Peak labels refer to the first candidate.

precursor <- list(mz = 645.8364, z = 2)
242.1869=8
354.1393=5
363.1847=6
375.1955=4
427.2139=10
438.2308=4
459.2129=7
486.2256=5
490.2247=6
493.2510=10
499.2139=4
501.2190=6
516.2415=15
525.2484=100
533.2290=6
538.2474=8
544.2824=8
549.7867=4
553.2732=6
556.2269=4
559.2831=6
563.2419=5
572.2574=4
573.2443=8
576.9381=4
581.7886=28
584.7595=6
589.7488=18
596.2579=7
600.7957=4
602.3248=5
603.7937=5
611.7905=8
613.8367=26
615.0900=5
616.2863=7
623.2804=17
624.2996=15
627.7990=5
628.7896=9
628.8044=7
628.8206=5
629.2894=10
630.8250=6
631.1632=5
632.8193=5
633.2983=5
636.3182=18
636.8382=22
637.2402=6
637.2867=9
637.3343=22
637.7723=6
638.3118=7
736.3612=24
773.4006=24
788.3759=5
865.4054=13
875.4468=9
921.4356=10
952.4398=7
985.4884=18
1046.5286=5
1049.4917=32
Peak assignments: y6 (623.2804), y7 +I (736.3612), y8 +E (865.4054), y9 +S (952.4398), y10 +P (1049.4917), y10++ (525.2484), y11++ +L (581.7886), b2 +KL (242.1869), y6-CH4SO (559.2831), y10-CH4SO (985.4884), y10-CH4SO++ (493.2510), y10-H2O++ (516.2415), precursor-CH4SO++ (613.8367), precursor-H2O++ (636.8382), precursor-H2O++ 13C (637.3343)
Best candidate: KLPSEISGGM(+15.99)QK - near certain
Mods: oxidation on M10 | Calculated mass: 1289.6649 Da | Precursor error: -5.2 ppm | Bonds covered: 6 of 11 | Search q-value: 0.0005 | From protein: ABC transporter-like protein (metN_1, A0A1G5J628) | Protein positions: 133-144 | Measured neutral mass: 1289.658 Da | Order taken from the database: S7-K12

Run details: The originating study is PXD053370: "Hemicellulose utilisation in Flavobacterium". Species: Flavobacterium sp. F52. Sample conditions: material: whole cells; medium: minimal A medium with glucose. The proteins were cleaved with trypsin. For these measurements the instrument was Orbitrap Fusion.